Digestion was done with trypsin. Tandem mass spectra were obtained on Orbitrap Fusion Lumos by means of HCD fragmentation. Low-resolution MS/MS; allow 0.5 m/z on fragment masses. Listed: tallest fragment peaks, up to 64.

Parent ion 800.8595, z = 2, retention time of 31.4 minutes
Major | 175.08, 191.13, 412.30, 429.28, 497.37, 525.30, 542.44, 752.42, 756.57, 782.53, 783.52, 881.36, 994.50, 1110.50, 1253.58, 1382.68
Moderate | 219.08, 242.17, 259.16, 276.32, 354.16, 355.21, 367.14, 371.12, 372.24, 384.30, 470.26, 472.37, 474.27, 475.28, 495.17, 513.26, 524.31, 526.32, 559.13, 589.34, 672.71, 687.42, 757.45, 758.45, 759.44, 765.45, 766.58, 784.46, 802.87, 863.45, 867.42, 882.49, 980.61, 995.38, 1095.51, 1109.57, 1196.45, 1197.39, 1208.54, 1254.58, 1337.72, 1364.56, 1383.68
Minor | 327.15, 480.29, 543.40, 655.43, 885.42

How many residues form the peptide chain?
14 residues.

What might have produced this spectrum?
{"AFEGSDLEYDEAVR": 0.99}

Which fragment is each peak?
- y1+, 175.08
- y11+, 1253.58
- a2+, 191.13
- y6+, 752.42
- y7+, 881.36
- y12+, 1382.68
- y8+, 994.50
- y11+ M+1, 1254.58
- b2+, 219.08
- y4+, 474.27
- y9+, 1109.57
- y5+, 589.34
- y10+, 1196.45
- y12+ M+1, 1383.68
- y7+ M+1, 882.49
- y8+ M+1, 995.38
- y13++, 765.45
- y3-H2O+, 327.15

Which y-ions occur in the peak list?
y1, y4, y5, y6, y7, y8, y9, y10, y11, y12 and y13.

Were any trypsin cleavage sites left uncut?
It has none.

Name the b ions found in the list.
b2.